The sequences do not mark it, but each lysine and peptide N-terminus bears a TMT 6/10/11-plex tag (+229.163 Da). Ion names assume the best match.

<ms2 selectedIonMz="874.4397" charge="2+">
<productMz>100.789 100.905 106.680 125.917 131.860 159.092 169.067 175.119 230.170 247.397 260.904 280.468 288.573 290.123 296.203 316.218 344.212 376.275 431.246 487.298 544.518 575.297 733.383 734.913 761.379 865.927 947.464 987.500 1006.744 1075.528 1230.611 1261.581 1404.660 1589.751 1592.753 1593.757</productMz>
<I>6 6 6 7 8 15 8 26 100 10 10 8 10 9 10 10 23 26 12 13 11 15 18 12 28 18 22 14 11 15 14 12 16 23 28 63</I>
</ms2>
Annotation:
175.119 y1 +R
487.298 y4 +LQA
987.500 y8
1230.611 y10 +GW
1404.660 y12 +SS
344.212 b1 +N
431.246 b2 +S
575.297 b4 +SG
761.379 b5 +W
947.464 b6 +W
1075.528 b7 +Q
1261.581 b9 +GE
316.218 a1
733.383 a5
865.927 precursor-NH3²⁺
159.092 imm. W
230.170 whole tag
Sequence: NSSGWWQGELQAR
Posterior probability: 0.99
Other candidates: none in contention
Mods: only the fixed ones
Explained intensity: 58%
Source protein: Intersectin 2 (ITSN2, A0A8C0RYE9)
Organism: Canis lupus
Precursor neutral mass: 1746.865 Da

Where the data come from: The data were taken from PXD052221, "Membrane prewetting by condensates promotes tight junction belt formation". The sample was taken from Canis lupus familiaris. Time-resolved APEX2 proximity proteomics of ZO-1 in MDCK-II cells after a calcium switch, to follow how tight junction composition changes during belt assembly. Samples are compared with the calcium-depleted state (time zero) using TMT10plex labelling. Sample conditions: strain: MDCK-II. Proteolysis: trypsin. Spectrometer: Orbitrap Fusion Lumos.